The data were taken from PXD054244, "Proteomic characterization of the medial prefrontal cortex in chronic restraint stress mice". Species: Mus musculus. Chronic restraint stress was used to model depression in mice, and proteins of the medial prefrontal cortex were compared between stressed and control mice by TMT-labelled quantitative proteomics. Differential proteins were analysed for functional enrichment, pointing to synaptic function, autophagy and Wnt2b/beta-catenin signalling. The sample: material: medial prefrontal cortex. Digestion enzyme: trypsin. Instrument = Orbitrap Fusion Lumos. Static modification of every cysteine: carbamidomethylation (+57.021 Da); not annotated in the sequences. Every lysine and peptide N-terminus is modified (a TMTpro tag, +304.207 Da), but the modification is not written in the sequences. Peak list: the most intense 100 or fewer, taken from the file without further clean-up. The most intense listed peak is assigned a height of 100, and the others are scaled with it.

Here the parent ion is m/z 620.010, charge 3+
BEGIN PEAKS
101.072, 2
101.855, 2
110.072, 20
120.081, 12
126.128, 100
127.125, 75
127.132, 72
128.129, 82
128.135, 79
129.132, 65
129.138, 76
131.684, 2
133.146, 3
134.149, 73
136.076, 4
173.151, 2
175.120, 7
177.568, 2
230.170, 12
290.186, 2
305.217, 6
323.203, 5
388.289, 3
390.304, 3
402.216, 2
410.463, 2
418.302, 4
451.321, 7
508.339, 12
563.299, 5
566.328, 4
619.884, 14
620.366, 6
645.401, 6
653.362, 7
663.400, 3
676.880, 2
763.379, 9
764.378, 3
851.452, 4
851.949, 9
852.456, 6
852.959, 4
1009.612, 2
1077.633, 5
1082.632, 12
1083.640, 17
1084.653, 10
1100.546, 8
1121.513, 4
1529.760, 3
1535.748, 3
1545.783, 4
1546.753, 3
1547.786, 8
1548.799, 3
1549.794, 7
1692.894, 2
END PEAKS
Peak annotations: {"101.072": "imm(Q)", "110.072": "imm(H)", "120.081": "imm(F)", "126.128": "reporter ion", "127.125": "reporter ion", "127.132": "reporter ion", "128.129": "reporter ion", "128.135": "reporter ion", "129.132": "reporter ion", "129.138": "reporter ion", "133.146": "reporter ion", "134.149": "reporter ion", "305.217": "tag ion", "323.203": "y3++", "451.321": "y1", "508.339": "y2", "566.328": "b3", "645.401": "y3", "653.362": "b4", "1100.546": "b8"}
Candidate: GGFSFQGDIHGK 99%
Mods: only the fixed ones
Elemental formula: C72[13C]14H130N18[15N]4O23
Monoisotopic mass: 1857.0030 Da
Bond coverage: 6 of 11
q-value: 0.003
Protein match: CUB and sushi domain-containing protein 1 (Csmd1, Q923L3)
Order not fixed by the main ion series: G1-F3, F5-D8